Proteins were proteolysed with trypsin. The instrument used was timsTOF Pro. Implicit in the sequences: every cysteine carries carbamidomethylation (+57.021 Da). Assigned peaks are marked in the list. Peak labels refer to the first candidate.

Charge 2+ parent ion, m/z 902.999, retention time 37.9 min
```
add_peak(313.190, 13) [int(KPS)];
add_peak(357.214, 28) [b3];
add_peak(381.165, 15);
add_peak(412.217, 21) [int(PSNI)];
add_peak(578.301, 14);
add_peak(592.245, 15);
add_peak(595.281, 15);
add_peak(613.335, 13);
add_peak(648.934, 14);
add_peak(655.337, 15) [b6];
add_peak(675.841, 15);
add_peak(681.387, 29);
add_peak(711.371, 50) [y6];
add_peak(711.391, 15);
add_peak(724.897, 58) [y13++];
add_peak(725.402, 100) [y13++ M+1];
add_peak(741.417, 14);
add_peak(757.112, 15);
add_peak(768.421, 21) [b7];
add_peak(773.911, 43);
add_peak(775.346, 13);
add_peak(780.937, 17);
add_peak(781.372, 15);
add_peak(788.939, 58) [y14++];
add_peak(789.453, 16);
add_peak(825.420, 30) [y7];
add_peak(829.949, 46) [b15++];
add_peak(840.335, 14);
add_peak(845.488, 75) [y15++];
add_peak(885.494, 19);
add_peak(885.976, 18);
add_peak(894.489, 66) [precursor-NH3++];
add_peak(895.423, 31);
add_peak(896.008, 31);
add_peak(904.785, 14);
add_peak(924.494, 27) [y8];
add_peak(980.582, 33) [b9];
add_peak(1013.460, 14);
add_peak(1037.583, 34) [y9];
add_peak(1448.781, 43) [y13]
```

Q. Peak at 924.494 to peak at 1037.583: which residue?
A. Gap 113.089: leucine or isoleucine (L/I), residue mass 113.084.

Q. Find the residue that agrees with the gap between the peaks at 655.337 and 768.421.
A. Peak-to-peak difference 113.084; matches leucine or isoleucine (L/I), residue mass 113.084.

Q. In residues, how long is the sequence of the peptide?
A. 16 residues long.

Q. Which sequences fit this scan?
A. DIKPSNILVNHQGEIK, high, 99%

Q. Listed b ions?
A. b3, b6, b7, b9 and b15.